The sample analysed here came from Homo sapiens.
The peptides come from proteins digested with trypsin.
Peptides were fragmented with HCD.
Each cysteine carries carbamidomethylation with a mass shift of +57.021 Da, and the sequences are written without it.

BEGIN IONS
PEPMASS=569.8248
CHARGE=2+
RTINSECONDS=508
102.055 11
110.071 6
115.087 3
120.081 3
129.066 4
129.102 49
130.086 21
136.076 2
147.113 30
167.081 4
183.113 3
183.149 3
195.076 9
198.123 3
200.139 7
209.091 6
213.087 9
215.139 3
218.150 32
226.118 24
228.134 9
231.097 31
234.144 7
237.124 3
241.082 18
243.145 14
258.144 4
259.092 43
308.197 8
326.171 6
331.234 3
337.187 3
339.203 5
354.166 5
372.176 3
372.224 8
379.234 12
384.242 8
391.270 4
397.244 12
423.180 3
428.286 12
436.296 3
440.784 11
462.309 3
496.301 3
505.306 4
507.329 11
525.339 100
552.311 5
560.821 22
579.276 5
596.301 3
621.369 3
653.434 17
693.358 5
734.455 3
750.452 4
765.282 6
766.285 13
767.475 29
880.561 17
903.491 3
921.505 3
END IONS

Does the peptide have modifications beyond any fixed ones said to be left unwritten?
None to report.

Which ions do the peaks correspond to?
147.113 y1, 218.150 y2, 331.234 y3, 428.286 y4, 525.339 y5, 653.434 y6, 767.475 y7, 384.242 y7²⁺, 880.561 y8, 440.784 y8²⁺, 505.306 y9²⁺, 259.092 b2, 372.176 b3, 921.505 b8, 129.102 y1-H2O, 130.086 y1-NH3, 200.139 y2-H2O, 750.452 y7-NH3, 496.301 y9-H2O²⁺, 241.082 b2-H2O, 354.166 b3-H2O, 596.301 b5-H2O, 693.358 b6-H2O, 903.491 b8-H2O, 102.055 a1, 231.097 a2, 560.821 precursor-H2O²⁺, 228.134 internal IN, 243.145 internal NK, 308.197 internal PPI, 379.234 internal PPIA

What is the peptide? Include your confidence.
EEINKPPIAK
Certainty: confident, 99%

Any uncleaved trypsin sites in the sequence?
None.

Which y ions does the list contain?
y1, y2, y3, y4, y5, y6, y7, y8 and y9.

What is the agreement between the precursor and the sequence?
Compared with the calculated m/z (569.8270), the error amounts to -3.8 ppm.

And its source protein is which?
Dyslexia-associated protein KIAA0319-like protein (KIAA0319L, Q8IZA0), residues 687 to 696.